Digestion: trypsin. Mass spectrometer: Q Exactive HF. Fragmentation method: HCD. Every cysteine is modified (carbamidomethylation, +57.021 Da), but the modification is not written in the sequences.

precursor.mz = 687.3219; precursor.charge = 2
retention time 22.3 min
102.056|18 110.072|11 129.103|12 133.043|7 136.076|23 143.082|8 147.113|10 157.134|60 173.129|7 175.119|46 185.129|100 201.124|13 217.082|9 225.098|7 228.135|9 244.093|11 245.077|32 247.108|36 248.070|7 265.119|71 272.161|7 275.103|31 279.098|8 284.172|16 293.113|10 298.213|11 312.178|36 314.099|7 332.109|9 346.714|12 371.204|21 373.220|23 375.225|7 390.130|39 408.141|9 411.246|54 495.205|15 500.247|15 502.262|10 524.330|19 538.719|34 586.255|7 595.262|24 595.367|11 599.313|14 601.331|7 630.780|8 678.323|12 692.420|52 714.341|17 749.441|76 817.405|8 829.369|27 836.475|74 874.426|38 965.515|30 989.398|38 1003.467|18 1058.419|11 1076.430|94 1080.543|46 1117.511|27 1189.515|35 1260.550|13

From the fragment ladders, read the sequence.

The precursor at m/z 687.3219 with charge 2+ has a neutral mass of 1372.629 Da.

y ions in order from the C-terminus, measured from water plus a proton (19.018):
y1 147.113: +128.095 = K
y2 284.172: +137.059 = H
y3 371.204: +87.032 = S
y4 500.247: +129.043 = E
y5 599.313: +99.066 = V
y6 714.341: +115.028 = D
y7 829.369: +115.028 = D
y8 989.398: +160.029 = C(+57.02)
y9 1076.430: +87.032 = S
y10 1189.515: +113.085 = L/I
y11 1260.550: +71.035 = A
The gap from the last y ion to the whole peptide (MH+) is 113.09, which corresponds to L/I

Reading from the N-terminal end, the b series starts at a proton (1.007):
b2 185.129: +184.122 = a gap that fits A + L/I (order open)
b3 298.213: +113.084 = L/I

This spectrum was matched to IALSCDDVESHK, which has a computed mass of 1372.629 Da. The steps do not tell L from I, so the letters chosen there are not shown by the ladders.

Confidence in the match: 0.99
Fragment assignments: 185.13 b2+ | 1076.43 y9+ | 157.13 a2+ | 989.40 y8+ | 1189.52 y10+ | 538.72 y9++ | 829.37 y7+ | 595.26 y10++ | 371.20 y3+ | 102.06 imm. E | 714.34 y6+ | 284.17 y2+ | 500.25 y4+ | 495.21 y8++ | 599.31 y5+ | 1260.55 y11+ | 129.10 y1-H2O+ | 678.32 precursor-H2O++ | 1058.42 y9-H2O+ | 298.21 b3+ | 110.07 imm. H | 147.11 y1+ | 630.78 y11++ | 133.04 imm. C(cam) | 272.16 internal ALS | 586.26 y10-H2O++